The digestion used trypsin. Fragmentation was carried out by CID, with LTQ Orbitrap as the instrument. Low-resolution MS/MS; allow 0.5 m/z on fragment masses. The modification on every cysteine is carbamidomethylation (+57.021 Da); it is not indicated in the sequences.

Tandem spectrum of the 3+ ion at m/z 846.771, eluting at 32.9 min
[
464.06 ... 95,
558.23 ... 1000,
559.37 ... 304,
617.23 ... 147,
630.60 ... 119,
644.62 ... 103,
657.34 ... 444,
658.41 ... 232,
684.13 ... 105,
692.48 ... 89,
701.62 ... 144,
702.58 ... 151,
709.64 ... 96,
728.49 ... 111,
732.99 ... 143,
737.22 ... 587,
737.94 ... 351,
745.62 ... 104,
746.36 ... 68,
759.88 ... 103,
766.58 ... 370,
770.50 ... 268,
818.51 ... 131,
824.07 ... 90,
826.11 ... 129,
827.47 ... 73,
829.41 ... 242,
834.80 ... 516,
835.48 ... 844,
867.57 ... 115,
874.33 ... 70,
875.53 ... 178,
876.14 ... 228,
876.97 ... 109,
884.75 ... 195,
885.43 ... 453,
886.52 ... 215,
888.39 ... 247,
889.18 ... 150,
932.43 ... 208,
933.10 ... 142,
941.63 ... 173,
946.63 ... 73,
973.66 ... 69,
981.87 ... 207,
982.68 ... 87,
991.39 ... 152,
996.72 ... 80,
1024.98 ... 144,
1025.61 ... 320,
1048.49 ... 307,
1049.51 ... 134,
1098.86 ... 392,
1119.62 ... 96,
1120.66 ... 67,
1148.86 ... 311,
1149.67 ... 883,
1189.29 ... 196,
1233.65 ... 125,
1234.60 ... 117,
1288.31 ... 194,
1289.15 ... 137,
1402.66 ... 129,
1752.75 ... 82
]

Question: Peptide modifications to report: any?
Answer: No reportable modification.

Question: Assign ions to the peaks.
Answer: y(5) at 558.23, y(6) +V at 657.34, y(7) +I at 770.50, y(8) +D at 885.43, y(9) +Y at 1048.49, y(10) +A at 1119.62, y(11) +N at 1233.65, y(11)^2 at 617.23, y(13)^2 +AV at 702.58, y(14)^2 +D at 759.88, y(15)^2 +K at 824.07, y(16)^2 +E at 888.39, y(18)^2 +TD at 996.72, y(19)^2 +G at 1024.98, y(20)^2 +F at 1098.86, y(20)^3 at 732.99, y(21)^2 +T at 1148.86, y(21)^3 at 766.58, b(15)^2 at 827.47, b(16)^2 +D at 884.75, b(17)^2 +I at 941.63, b(18)^2 +V at 991.39, b(8)-H2O at 874.33, b(15)-H2O^2 at 818.51, b(17)-H2O^2 at 932.43, b(18)-H2O^2 at 981.87, y(5)+i at 559.37, y(6)+i at 658.41, y(8)+i at 886.52, y(9)+i at 1049.51, y(10)+i at 1120.66, y(11)+i at 1234.60

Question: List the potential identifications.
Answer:
- QLTFGTDEKDAVNAYDIVPGKTR (confidence 99%)

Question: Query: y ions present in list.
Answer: y5, y6, y7, y8, y9, y10, y11, y13, y14, y15, y16, y18, y19, y20 and y21.

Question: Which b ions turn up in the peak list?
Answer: b15, b16, b17 and b18.

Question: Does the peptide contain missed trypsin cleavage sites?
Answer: 2 (after K9 and K21).